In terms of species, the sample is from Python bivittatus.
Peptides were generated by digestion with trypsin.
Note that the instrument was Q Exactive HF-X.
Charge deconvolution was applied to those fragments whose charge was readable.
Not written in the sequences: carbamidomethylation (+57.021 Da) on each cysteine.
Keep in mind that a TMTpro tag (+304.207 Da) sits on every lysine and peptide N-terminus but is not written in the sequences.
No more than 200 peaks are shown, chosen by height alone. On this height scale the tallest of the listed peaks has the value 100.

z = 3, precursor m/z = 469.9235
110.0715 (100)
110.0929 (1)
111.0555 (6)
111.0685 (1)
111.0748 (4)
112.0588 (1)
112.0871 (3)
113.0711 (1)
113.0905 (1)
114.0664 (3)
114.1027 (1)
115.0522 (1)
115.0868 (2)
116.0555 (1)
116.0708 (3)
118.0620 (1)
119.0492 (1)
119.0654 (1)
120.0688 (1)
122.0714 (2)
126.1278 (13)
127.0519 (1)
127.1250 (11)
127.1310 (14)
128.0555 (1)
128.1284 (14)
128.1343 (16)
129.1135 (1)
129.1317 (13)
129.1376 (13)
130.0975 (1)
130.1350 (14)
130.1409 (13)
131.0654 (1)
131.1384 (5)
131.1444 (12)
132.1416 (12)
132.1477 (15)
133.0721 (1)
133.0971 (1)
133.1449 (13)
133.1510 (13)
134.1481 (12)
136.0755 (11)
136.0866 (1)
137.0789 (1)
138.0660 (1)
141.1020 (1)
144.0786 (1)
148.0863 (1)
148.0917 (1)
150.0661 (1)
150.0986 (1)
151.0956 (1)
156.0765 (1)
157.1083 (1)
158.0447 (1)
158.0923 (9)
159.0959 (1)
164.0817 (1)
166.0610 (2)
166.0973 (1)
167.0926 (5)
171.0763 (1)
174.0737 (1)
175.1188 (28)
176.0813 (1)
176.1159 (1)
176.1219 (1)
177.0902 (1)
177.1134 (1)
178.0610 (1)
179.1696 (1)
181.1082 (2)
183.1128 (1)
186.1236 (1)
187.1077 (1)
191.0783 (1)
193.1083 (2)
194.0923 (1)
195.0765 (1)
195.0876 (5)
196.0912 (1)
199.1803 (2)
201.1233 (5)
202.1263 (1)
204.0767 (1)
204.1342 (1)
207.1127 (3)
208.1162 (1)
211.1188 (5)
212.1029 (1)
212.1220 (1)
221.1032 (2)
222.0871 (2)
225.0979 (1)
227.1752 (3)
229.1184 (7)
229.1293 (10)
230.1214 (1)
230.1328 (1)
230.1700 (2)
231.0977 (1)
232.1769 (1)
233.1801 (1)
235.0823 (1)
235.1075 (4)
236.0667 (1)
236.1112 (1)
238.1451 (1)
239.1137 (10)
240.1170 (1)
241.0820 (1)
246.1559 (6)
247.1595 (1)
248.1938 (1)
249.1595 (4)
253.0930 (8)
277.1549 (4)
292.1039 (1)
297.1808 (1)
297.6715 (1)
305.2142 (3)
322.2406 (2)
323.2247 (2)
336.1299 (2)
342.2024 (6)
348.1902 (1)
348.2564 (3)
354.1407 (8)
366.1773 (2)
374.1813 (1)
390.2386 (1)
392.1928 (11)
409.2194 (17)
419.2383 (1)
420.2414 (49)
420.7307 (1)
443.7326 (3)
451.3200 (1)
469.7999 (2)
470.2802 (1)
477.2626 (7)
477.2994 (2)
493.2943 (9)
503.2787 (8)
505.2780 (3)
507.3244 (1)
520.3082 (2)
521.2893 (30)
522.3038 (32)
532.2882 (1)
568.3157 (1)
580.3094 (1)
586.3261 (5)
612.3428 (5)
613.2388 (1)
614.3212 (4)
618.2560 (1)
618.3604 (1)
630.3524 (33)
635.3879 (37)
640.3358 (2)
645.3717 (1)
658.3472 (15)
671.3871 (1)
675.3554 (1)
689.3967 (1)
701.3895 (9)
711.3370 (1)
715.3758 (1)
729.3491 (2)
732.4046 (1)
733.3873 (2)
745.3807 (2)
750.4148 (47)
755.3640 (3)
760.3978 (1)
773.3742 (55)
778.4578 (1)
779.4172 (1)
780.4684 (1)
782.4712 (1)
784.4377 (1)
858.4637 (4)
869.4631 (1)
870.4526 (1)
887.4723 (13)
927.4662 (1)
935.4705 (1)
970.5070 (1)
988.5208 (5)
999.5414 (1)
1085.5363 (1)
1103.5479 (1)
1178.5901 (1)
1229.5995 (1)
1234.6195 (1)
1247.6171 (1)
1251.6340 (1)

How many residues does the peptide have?
9 amino acid residues.

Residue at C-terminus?
Arginine, symbol R.

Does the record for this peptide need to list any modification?
Modifications to report: none.

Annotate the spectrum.
175.1188 (y1+ +R), 246.1559 (y2+ +A), 409.2194 (y3+ +Y), 522.3038 (y4+ +L), 635.3879 (y5+ +I), 750.4148 (y6+ +D), 887.4723 (y7+ +H), 988.5208 (y8+ +T), 420.2414 (b1+ +D), 521.2893 (b2+ +T), 658.3472 (b3+ +H), 773.3742 (b4+ +D), 443.7326 (b5++ +I), 999.5414 (b6+ +L), 157.1083 (y1-H2O+), 158.0923 (y1-NH3+), 229.1293 (y2-NH3+), 392.1928 (y3-NH3+), 505.2780 (y4-NH3+), 618.3604 (y5-NH3+), 732.4046 (y6-H2O+), 733.3873 (y6-NH3+), 869.4631 (y7-H2O+), 870.4526 (y7-NH3+), 970.5070 (y8-H2O+), 503.2787 (b2-H2O+), 640.3358 (b3-H2O+), 755.3640 (b4-H2O+), 493.2943 (a2+), 630.3524 (a3+), 745.3807 (a4+), 199.1803 (internal-IL-CO), 201.1233 (internal-DI-CO), 207.1127 (internal-YA-CO), 211.1188 (internal-TH-CO), 221.1032 (internal-TH-H2O), 225.0979 (internal-HD-CO), 227.1752 (internal-IL), 229.1184 (internal-DI), 235.1075 (internal-YA), 239.1137 (internal-TH), 249.1595 (internal-LY-CO), 253.0930 (internal-HD), 277.1549 (internal-LY), 336.1299 (internal-THD-H2O), 342.2024 (internal-DIL), 348.1902 (internal-LYA), 354.1407 (internal-THD), 366.1773 (internal-HDI), 390.2386 (internal-ILY), 110.0715 (imm. H), 112.0871 (imm. R-NH3), 129.1135 (imm. R), 136.0755 (imm. Y), 305.2142 (cleaved tag), 126.1278 (tag reporter), 127.1250 (tag reporter), 127.1310 (tag reporter), 128.1284 (tag reporter), 128.1343 (tag reporter), 129.1317 (tag reporter), 129.1376 (tag reporter), 130.1350 (tag reporter), 130.1409 (tag reporter), 131.1384 (tag reporter), 131.1444 (tag reporter), 132.1416 (tag reporter), 132.1477 (tag reporter), 133.1449 (tag reporter), 133.1510 (tag reporter), 134.1481 (tag reporter), 113.0905 (imm. R-NH3 isotope), 137.0789 (imm. Y isotope), 159.0959 (y1-NH3+ isotope), 176.1219 (y1+ isotope), 202.1263 (internal-DI-CO isotope), 208.1162 (internal-YA-CO isotope), 212.1220 (internal-TH-CO isotope), 230.1214 (internal-DI isotope), 230.1328 (y2-NH3+ isotope), 236.1112 (internal-YA isotope), 240.1170 (internal-TH isotope), 247.1595 (y2+ isotope)

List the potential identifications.
DTHDILYAR - 0.99

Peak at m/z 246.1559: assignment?
m/z 246.1559 is identified as y2+, representing the last 2 residues (AR), charge 1+.

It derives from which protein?
Citramalyl-CoA lyase, mitochondrial (LOC103054680, A0A9F2WG84), residues 128 to 136.